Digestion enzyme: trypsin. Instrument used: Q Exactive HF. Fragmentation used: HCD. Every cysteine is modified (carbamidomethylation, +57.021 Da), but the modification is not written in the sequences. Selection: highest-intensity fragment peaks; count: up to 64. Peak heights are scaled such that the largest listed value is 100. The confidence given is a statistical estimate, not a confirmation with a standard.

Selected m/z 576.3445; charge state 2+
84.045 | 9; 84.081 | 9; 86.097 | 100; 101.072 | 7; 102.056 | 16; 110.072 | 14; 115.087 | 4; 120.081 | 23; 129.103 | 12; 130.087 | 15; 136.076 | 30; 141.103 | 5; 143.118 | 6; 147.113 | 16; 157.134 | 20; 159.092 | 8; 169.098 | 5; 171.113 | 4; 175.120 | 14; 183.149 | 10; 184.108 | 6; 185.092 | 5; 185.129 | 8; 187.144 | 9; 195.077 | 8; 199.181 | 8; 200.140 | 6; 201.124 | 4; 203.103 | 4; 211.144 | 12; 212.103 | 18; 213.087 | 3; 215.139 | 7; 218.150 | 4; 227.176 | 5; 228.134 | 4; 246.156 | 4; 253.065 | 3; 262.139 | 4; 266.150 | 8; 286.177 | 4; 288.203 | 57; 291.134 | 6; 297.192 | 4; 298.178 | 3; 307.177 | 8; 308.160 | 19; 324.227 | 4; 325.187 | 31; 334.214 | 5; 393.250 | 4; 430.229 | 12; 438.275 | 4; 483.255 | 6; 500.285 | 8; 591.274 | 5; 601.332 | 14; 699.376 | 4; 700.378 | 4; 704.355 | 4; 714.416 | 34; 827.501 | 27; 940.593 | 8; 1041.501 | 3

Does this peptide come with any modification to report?
No, none.

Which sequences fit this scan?
NPLIITPDLR, 99%

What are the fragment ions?
mz,ion
86.097,imm(L/I)
288.203,y2+
714.416,y6+
325.187,b3+
827.501,y7+
308.160,b3-NH3+
212.103,b2+
175.120,y1+
601.332,y5+
211.144,int PL
183.149,int PL-CO
187.144,int IT-CO
195.077,b2-NH3+
500.285,y4+
199.181,int LI-CO
307.177,b3-H2O+
940.593,y8+
215.139,int IT
184.108,a2+
483.255,y4-NH3+
185.092,int PD-CO
227.176,int LI
438.275,b4+
297.192,a3+
324.227,int PLI
213.087,int PD

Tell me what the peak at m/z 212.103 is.
Assignment for m/z 212.103: b2+, i.e. the first 2 residues (NP), charge 1+.

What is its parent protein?
Maestro heat-like repeat-containing protein family member 1 homolog (hpo-27, K8ERU3, Caenorhabditis elegans), residues 1368 to 1377.